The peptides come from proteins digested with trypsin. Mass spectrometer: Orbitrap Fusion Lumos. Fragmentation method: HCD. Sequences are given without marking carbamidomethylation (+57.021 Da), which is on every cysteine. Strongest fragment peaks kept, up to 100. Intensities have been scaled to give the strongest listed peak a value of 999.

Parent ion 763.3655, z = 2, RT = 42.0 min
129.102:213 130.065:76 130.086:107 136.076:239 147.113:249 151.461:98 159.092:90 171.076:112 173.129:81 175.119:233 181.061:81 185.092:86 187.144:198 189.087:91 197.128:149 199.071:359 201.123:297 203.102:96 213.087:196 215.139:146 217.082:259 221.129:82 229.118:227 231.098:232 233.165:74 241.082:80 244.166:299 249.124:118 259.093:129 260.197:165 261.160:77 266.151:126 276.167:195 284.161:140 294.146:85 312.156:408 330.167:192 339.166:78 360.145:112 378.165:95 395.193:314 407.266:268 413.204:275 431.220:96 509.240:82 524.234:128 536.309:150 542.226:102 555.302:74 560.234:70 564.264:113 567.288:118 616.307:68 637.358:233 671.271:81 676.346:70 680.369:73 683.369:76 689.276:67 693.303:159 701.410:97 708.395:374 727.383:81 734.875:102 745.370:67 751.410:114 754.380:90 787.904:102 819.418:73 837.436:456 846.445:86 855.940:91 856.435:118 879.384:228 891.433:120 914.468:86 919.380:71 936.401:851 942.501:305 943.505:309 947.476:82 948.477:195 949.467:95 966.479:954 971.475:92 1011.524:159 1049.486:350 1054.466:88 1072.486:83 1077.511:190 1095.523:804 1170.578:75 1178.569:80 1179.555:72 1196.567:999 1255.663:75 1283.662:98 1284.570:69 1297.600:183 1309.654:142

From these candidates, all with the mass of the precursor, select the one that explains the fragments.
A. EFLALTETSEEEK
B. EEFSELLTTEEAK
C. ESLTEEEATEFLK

Answer C: ESLTEEEATEFLK. Looking at matched b and y ions, we get 1 for A, 4 for B and 13 for C.

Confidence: 0.99
Labelled peaks:
147.11: y1
260.20: y2
407.27: y3
536.31: y4
637.36: y5
708.40: y6
837.44: y7
966.48: y8
1095.52: y9
1196.57: y10
1309.65: y11
217.08: b2
330.17: b3
129.10: y1-H2O
130.09: y1-NH3
948.48: y8-H2O
1077.51: y9-H2O
1178.57: y10-H2O
199.07: b2-H2O
312.16: b3-H2O
413.20: b4-H2O
189.09: a2
173.13: internal SL-CO
187.14: internal LT-CO
197.13: internal LT-H2O
201.12: internal SL
203.10: internal TE-CO
213.09: internal TE-H2O
215.14: internal LT
231.10: internal TE
233.17: internal FL-CO
241.08: internal EE-H2O
259.09: internal EE
261.16: internal FL
378.17: internal TEF